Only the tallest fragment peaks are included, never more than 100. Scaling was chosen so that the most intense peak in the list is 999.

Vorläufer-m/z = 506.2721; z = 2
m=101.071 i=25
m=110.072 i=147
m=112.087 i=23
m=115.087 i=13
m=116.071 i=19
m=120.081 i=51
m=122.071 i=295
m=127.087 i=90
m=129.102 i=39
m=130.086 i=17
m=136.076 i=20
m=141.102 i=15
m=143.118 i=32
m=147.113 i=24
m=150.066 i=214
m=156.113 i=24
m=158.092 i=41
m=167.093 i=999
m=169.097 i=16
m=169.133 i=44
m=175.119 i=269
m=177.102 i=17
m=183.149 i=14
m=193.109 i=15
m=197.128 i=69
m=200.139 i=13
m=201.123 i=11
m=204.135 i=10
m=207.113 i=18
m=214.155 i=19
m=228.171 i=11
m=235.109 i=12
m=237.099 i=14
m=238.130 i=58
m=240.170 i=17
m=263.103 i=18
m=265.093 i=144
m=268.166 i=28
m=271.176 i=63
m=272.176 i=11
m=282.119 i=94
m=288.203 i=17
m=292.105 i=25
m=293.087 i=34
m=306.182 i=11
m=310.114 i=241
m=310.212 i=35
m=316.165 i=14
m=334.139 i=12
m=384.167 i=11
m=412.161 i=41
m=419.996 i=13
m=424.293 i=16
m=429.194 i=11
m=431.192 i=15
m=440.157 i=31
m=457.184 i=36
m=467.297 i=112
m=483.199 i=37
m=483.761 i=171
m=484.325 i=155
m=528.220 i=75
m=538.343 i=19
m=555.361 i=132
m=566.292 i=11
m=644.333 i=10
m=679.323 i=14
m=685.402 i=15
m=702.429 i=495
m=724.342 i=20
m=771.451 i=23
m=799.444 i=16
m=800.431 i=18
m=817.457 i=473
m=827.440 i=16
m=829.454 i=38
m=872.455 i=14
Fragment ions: 175.12 is y1 +R, 288.20 is y2 +L, 484.33 is y4 +PV, 555.36 is y5 +A, 702.43 is y6 +F, 817.46 is y7 +D, 310.11 is b2 +[+57.0215]-HD, 457.18 is b3 +F, 528.22 is b4 +A, 724.34 is b6 +PV, 158.09 is y1-NH3, 271.18 is y2-NH3, 467.30 is y4-NH3, 685.40 is y6-NH3, 799.44 is y7-H2O, 800.43 is y7-NH3, 292.11 is b2-H2O, 167.09 is a1, 282.12 is a2, 141.10 is internal AP-CO, 169.10 is internal AP, 169.13 is internal PV-CO, 197.13 is internal PV, 235.11 is internal DF-CO, 263.10 is internal DF, 268.17 is internal APV, 310.21 is internal PVL, 316.17 is internal FAP, 334.14 is internal DFA, 431.19 is internal DFAP, 110.07 is imm. H, 112.09 is imm. R-NH3, 120.08 is imm. F
Sequence: [+57.0215]-HDFAPVLR, medium; else H[+57.0215]DFAPVLR, very low
These differ only in where the modification sits.
Measured neutral mass: 1010.530 Da

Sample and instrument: The sample derives from Methylomonas sp. The sample: strain: DH-1; material: cells; medium: nitrate mineral salts medium with 20% methane. Proteolysis was carried out with trypsin. Acquired on Q Exactive Plus with HCD.